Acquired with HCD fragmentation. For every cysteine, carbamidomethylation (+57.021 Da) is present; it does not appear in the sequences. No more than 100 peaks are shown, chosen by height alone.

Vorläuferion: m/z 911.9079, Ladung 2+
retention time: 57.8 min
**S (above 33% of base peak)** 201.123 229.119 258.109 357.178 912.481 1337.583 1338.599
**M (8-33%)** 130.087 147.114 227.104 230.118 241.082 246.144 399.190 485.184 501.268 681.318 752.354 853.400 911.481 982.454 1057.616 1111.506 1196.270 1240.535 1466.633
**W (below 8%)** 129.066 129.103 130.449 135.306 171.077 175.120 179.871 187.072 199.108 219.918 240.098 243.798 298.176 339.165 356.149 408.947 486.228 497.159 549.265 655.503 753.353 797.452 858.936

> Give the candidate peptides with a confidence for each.
N(+0.98)IQEPEEETANQEYK
Match confidence: 99%
Other candidates: none close

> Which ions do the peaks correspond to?
y1-18 = 129.10; y1-17 = 130.09; y1 = 147.11; int(EP-28) = 199.11; a2 = 201.12; int(EP) = 227.10; b2 = 229.12; int(QE-18) = 240.10; int(QE) = 258.11; b3-18 = 339.17; int(EPE) = 356.15; b3 = 357.18; b4 = 486.23; y4-18 = 549.27; y5 = 681.32; y6 = 752.35; y6 M+1 = 753.35; y7 = 853.40; y8 = 982.45; y9 = 1111.51; y10 = 1240.54; y11 = 1337.58; y12 = 1466.63

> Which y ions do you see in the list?
y1, y5, y6, y7, y8, y9, y10, y11 and y12.

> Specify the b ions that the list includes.
b2, b3 and b4.

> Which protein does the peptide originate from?
Palladin (PALLD, Q8WX93), residues 946 to 960.